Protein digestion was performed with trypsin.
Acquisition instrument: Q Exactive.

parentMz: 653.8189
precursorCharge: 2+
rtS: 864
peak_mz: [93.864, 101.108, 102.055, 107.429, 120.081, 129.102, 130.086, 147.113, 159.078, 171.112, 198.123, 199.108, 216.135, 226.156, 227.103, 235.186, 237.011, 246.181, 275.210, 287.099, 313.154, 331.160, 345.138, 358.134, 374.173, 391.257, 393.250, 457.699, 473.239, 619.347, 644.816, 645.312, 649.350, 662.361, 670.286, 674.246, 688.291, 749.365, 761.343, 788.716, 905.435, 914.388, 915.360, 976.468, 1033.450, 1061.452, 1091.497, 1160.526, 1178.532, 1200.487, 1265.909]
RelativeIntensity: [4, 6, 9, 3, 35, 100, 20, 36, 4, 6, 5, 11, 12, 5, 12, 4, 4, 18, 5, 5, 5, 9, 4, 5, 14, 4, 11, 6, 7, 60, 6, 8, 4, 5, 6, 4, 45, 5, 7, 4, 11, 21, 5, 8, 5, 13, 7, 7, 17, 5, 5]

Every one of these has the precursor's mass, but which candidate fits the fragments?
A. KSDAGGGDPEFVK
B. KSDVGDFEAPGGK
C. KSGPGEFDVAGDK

It's A: KSDAGGGDPEFVK.

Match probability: 99%
Ion assignments:
- y1, 147.113
- y2, 246.181
- y3, 393.250
- y5, 619.347
- y9, 905.435
- y10, 976.468
- y11, 1091.497
- y12, 1178.532
- b2, 216.135
- b3, 331.160
- b8, 688.291
- b10, 914.388
- b10++, 457.699
- b11, 1061.452
- b12, 1160.526
- y1-H2O, 129.102
- y1-NH3, 130.086
- b2-H2O, 198.123
- b2-NH3, 199.108
- b3-H2O, 313.154
- b8-H2O, 670.286
- a1, 101.108
- precursor-H2O++, 644.816
- precursor-NH3++, 645.312
- int. PE, 227.103
- int. GGGD, 287.099
- int. PEF, 374.173
- int. PEFV, 473.239
- Imm-E, 102.055
- Imm-F, 120.081